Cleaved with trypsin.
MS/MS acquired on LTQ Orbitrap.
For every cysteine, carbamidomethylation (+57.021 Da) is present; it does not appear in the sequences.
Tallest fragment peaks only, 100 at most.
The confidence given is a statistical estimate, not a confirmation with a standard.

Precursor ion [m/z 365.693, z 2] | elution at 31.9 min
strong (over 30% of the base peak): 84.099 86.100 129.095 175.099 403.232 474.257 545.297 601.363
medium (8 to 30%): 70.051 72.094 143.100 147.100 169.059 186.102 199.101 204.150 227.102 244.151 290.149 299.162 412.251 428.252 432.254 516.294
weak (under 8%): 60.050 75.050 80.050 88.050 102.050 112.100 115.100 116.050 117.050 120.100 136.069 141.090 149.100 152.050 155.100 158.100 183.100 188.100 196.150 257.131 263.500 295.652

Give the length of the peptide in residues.
Number of residues: 7.

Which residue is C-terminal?
R = arginine.

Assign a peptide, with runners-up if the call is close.
- GQAALDR: very strong, 99%

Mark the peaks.
  169.059 b2-NH3
  257.131 b3
  290.149 y2
  403.232 y3
  474.257 y4
  545.297 y5

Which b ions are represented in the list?
b3.

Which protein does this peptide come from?
Large ribosomal subunit protein uL13 (RPL13A, P40429), residues 95 to 101.

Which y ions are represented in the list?
y2, y3, y4 and y5.